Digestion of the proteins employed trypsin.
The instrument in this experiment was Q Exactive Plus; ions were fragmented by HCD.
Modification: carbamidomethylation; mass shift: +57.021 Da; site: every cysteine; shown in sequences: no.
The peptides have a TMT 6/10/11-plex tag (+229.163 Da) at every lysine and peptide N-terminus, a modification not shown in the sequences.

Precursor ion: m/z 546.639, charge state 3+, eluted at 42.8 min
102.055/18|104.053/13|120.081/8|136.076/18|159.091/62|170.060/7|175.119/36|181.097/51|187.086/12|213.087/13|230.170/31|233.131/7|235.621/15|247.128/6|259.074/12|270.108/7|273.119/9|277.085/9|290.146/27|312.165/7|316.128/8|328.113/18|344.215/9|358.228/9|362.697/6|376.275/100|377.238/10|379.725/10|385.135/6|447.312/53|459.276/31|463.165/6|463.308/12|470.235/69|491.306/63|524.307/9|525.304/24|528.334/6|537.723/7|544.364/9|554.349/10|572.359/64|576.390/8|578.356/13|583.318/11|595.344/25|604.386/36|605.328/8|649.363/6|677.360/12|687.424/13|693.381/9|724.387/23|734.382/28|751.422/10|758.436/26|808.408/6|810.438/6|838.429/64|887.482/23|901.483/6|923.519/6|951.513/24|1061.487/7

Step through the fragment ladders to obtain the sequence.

Neutral precursor mass: 1636.895 Da, from m/z 546.639 at charge 3+.

We read the y series from the C-terminus, starting from water plus a proton (19.018):
y1 376.275: +357.257 = K(+229.16)
y2 491.306: +115.031 = D
y3 604.386: +113.080 = L/I
y4 751.422: +147.036 = M(+15.99)
Remainder from the last y ion to MH+: 886.48 = an unread stretch

Start at 1.007 (a proton) and follow the b series from the N-terminus:
b1 358.228: +357.221 = Q with the terminal +229.16
b2 459.276: +101.048 = T
b3 572.359: +113.083 = L/I
b4 758.436: +186.077 = W
b5 887.482: +129.046 = E

The matched sequence, QTIWEM(ox)LDK, has a theoretical mass of 1636.890 Da. Caveat: nothing in these steps tells L from I.

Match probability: 99%
Peak assignments:
376.28,y1
491.31,y2
604.39,y3
751.42,y4
358.23,b1
459.28,b2
572.36,b3
758.44,b4
887.48,b5
687.42,y4-64
554.35,b3-18
544.36,a3
525.30,parent-64^3+
463.17,int. WEM(ox)
102.06,immonium E
104.05,immonium M
159.09,immonium W
230.17,cleaved tag